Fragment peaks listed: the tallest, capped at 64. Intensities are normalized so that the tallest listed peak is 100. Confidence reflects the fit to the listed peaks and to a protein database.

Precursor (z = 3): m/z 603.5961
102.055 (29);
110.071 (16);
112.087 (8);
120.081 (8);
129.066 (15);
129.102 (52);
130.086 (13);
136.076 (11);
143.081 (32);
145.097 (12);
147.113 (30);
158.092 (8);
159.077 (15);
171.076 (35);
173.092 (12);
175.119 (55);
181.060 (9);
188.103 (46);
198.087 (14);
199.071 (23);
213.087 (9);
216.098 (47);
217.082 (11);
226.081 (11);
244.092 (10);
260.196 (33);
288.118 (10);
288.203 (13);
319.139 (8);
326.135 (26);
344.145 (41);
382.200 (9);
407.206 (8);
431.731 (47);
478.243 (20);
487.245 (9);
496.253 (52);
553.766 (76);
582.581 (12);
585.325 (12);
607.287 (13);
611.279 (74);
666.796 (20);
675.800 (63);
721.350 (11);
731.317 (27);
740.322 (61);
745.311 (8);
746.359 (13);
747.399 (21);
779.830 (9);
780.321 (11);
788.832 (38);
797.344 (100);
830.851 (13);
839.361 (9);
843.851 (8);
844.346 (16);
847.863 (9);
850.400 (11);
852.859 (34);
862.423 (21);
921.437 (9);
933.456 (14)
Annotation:
102.06 → imm E
112.09 → imm R-NH3
158.09 → y1-NH3+
175.12 → y1+
188.10 → a2+
198.09 → b2-H2O+
199.07 → b2-NH3+
216.10 → b2+
226.08 → internal NE-H2O
244.09 → internal NE
326.14 → internal DEV-H2O
344.15 → internal DEV
382.20 → y6++
407.21 → y3+
431.73 → y7++
478.24 → y4+
487.25 → y8-H2O++
496.25 → y8++
553.77 → y9++
607.29 → y5+
611.28 → y10++
666.80 → y11-H2O++
675.80 → y11++
731.32 → y12-H2O++
740.32 → y12++
746.36 → y6-NH3+
788.83 → y13-NH3++
797.34 → y13++
839.36 → y14-NH3++
847.86 → y14++
Likeliest peptide: NTNEEDDEVREAMTR
Conf.: 99%
Chemical formula: C69H113N23O32S
Calculated mass: 1807.7643 Da
Bonds covered: 13 of 14
Protein match: Double-strand break repair protein MRE11 (MRE11, P49959)
Residues: 511-525
Observed mass: 1807.766 Da
Order not fixed by the main ion series: M13-T14

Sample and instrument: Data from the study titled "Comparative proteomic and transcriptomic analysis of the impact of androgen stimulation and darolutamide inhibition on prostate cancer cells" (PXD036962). Biological source: Homo sapiens. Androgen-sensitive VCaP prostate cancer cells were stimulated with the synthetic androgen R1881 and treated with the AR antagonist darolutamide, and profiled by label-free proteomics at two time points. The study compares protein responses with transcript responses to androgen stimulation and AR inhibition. Sample details: strain: VCaP; material: prostate cancer cell line. Digest: trypsin. The instrument in this experiment was Q Exactive Plus; ions were fragmented by HCD.